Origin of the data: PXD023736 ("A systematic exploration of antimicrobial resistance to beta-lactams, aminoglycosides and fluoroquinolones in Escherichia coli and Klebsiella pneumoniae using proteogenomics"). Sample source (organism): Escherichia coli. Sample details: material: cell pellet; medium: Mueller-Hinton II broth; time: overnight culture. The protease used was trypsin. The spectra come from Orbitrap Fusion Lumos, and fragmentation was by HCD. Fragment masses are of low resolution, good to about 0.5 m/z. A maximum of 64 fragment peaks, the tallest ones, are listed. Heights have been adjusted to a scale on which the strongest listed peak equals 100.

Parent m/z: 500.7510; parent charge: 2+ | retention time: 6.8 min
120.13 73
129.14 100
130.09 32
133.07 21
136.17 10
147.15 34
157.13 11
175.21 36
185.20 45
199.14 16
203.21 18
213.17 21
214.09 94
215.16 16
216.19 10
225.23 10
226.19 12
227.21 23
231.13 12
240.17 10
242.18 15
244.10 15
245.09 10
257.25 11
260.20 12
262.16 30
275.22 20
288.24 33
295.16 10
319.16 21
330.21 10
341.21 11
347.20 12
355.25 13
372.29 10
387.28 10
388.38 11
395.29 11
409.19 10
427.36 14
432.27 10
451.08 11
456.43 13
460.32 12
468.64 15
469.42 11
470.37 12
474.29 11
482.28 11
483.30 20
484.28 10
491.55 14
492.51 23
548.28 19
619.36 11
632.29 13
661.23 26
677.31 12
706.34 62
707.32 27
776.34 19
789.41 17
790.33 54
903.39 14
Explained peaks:
| m/z | ion |
|---|---|
| 129.14 | y1-H2O |
| 706.34 | y6 |
| 147.15 | y1 |
| 707.32 | y6 13C |
| 275.22 | y2 |
| 548.28 | y4 |
| 427.36 | y7^2 |
| 388.38 | y3 |
| 257.25 | y2-H2O |
| 619.36 | y5 |
| 295.16 | b2 |
Best hit: FM(ox)SAC(cam)LKK [99%]
Calculated mass: 999.4882 Da
Share of listed intensity explained: 24%
Backbone bonds with an ion: 7 of 7
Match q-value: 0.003
Protein: Phosphate starvation-inducible protein PsiF (psiF, P0AFM4)
Taxon: Escherichia coli